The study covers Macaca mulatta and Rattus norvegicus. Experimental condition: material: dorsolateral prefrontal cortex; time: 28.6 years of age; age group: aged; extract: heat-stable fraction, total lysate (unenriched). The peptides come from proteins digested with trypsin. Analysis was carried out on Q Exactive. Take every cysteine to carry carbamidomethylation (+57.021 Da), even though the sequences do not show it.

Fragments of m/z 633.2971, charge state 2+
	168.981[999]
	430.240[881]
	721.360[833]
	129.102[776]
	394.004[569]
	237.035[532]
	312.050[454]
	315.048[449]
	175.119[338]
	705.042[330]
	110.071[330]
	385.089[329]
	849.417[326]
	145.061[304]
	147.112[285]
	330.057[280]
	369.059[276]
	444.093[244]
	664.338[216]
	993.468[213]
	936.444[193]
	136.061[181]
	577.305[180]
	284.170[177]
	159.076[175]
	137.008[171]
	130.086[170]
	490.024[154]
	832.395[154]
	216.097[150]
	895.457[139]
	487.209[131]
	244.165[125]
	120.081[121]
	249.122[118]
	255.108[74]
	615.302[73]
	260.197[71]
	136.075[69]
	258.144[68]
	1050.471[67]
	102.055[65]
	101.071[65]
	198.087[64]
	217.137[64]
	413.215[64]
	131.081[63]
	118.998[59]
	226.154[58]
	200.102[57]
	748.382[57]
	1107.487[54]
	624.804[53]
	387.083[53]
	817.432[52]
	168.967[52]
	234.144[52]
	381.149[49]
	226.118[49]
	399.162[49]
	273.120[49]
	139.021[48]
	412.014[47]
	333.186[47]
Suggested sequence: TGGGGSQGSFPGTR, 99%
Mods: none; Elemental formula: C51H80N18O20; Error: +0.0 ppm; Share of listed intensity explained: 33%; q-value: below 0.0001; Neutral mass: 1264.580 Da; Residues the ladder does not order: T1-G2, G12-T13
Peak annotations: 175.12 = y1, 333.19 = y3, 430.24 = y4, 577.31 = y5, 664.34 = y6, 721.36 = y7, 849.42 = y8, 936.44 = y9, 993.47 = y10, 159.08 = b2, 216.10 = b3, 273.12 = b4, 413.22 = y4-NH3, 832.40 = y8-NH3, 198.09 = b3-H2O, 255.11 = b4-H2O, 399.16 = b6-H2O, 131.08 = a2, 101.07 = imm. Q, 120.08 = imm. F